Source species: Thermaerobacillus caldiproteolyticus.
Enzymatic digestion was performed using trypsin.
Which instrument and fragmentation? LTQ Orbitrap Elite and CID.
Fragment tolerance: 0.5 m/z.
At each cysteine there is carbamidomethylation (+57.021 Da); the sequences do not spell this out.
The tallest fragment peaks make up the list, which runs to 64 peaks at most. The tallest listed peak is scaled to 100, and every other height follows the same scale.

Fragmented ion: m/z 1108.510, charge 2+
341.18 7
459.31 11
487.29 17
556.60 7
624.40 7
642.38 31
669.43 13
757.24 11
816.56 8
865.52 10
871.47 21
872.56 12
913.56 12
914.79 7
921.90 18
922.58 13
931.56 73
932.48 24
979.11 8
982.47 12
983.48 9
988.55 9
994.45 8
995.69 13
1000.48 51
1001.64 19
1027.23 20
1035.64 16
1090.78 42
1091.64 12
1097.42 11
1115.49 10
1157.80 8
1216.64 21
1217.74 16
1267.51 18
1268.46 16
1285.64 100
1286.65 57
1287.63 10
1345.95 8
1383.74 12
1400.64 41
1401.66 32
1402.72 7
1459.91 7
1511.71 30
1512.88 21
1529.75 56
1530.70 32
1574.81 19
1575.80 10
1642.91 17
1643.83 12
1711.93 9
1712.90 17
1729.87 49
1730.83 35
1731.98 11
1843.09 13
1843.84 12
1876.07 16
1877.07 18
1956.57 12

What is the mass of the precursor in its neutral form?
2215.005 Da, obtained as 2 × (m/z − 1.00728).

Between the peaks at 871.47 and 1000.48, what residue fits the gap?
The spacing comes out at 129.01. That corresponds to glutamate (E), residue mass 129.04.

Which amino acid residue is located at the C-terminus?
That is lysine (K).

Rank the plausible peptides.
* YPIISIEDGLDENDWDGHK: secure

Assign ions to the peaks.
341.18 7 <y3>
459.31 11 <a4>
487.29 17 <b4>
556.60 7 <b5-H2O>
624.40 7 <y5-H2O>
642.38 31 <y5>
669.43 13 <b6-H2O>
757.24 11 <none>
816.56 8 <b7>
865.52 10 <y15^2+>
871.47 21 <y7>
872.56 12 <y7 iso1>
913.56 12 <b8-H2O>
914.79 7 <none>
921.90 18 <y16^2+>
922.58 13 <none>
931.56 73 <b8>
932.48 24 <b8 iso1>
979.11 8 <none>
982.47 12 <y8-H2O>
983.48 9 <none>
988.55 9 <b9>
994.45 8 <none>
995.69 13 <none>
1000.48 51 <y8>
1001.64 19 <y8 iso1>
1027.23 20 <y18^2+>
1035.64 16 <b18^2+>
1090.78 42 <none>
1091.64 12 <none>
1097.42 11 <y9-H2O>
1115.49 10 <y9>
1157.80 8 <none>
1216.64 21 <b11>
1217.74 16 <b11 iso1>
1267.51 18 <none>
1268.46 16 <none>
1285.64 100 <y11>
1286.65 57 <y11 iso1>
1287.63 10 <none>
1345.95 8 <none>
1383.74 12 <none>
1400.64 41 <y12>
1401.66 32 <y12 iso1>
1402.72 7 <none>
1459.91 7 <b13>
1511.71 30 <y13-H2O>
1512.88 21 <y13-H2O iso1>
1529.75 56 <y13>
1530.70 32 <y13 iso1>
1574.81 19 <b14>
1575.80 10 <b14 iso1>
1642.91 17 <y14>
1643.83 12 <y14 iso1>
1711.93 9 <none>
1712.90 17 <none>
1729.87 49 <y15>
1730.83 35 <y15 iso1>
1731.98 11 <none>
1843.09 13 <y16>
1843.84 12 <none>
1876.07 16 <none>
1877.07 18 <none>
1956.57 12 <none>

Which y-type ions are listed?
y3, y5, y7, y8, y9, y11, y12, y13, y14, y15, y16 and y18.

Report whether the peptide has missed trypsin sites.
Zero.